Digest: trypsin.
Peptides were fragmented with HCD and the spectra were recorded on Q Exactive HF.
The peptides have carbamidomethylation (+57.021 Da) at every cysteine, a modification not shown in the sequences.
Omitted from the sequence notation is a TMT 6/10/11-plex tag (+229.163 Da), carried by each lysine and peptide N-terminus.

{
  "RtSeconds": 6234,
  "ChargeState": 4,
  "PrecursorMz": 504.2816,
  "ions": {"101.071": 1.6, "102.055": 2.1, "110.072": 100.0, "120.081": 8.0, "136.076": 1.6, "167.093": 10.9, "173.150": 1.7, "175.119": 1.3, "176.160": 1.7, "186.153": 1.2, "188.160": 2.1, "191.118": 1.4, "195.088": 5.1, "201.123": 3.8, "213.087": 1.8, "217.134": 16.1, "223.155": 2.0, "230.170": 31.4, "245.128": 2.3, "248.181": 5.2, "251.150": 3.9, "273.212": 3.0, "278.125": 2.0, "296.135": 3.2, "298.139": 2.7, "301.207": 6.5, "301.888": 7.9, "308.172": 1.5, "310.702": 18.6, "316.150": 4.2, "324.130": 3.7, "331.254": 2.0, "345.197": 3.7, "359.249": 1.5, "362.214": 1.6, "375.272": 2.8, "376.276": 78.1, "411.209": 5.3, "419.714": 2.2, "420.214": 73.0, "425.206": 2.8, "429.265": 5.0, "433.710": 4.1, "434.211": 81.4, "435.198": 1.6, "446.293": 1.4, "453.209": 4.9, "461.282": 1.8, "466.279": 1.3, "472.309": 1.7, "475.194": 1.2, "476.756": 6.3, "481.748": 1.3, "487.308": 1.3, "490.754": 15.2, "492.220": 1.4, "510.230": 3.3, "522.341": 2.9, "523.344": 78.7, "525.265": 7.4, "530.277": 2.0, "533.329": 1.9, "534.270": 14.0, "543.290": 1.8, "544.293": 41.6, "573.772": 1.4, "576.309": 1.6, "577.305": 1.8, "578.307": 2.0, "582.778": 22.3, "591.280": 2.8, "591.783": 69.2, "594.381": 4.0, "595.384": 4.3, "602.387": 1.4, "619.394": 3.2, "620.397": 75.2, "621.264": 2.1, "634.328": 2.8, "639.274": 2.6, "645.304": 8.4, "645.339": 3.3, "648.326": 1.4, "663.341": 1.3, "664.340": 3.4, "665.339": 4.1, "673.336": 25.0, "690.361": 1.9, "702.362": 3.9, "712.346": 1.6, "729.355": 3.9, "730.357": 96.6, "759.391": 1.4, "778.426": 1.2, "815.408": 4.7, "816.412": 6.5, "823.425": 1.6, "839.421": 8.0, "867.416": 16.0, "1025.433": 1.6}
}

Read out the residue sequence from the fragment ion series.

The precursor has m/z 504.2816 and charge 4+, which gives a neutral mass of 2013.097 Da.

y series, read from the C-terminus, starting from water plus a proton (19.018):
y1 376.276: +357.258 = K(+229.16)
y2 523.344: +147.068 = F
y3 620.397: +97.053 = P
Spacing between the final y ion and MH+: 1393.71 = a gap (residues unknown)

The b ladder begins at 1.007 (a proton) and is read from the N-terminus:
b1 301.207: +300.200 = A with the terminal +229.16
b2 429.265: +128.058 = Q
b3 544.293: +115.028 = D
b4 673.336: +129.043 = E
b5 730.357: +57.021 = G
b6 867.416: +137.059 = H

Across the two ladders, b 867.416 to the complement of y 620.397: 527.30 = a gap (residues unknown)

Partial sequence: AQDEGH{527.30}PFK.

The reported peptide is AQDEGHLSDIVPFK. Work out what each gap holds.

527.30 = LSDIV (calculated 527.296)
Its calculated mass is 2013.094 Da, and the precursor gives 2013.097.

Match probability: 99%
Peak identities:
376.276: y1
523.344: y2
620.397: y3
310.702: y3²⁺
301.207: b1
429.265: b2
544.293: b3
673.336: b4
730.357: b5
867.416: b6
434.211: b6²⁺
490.754: b7²⁺
534.270: b8²⁺
591.783: b9²⁺
648.326: b10²⁺
359.249: y1-NH3
602.387: y3-H2O
712.346: b5-H2O
425.206: b6-H2O²⁺
481.748: b7-H2O²⁺
525.265: b8-H2O²⁺
582.778: b9-H2O²⁺
273.212: a1
645.339: a4
702.362: a5
839.421: a6
167.093: internal GH-CO
195.088: internal GH
201.123: internal LS
217.134: internal PF-CO
223.155: internal HL-CO
245.128: internal PF
251.150: internal HL
298.139: internal LSD-H2O
308.172: internal GHL
316.150: internal LSD
324.130: internal EGH
453.209: internal HLSD
101.071: imm(Q)
102.055: imm(E)
110.072: imm(H)
120.081: imm(F)
230.170: tag ion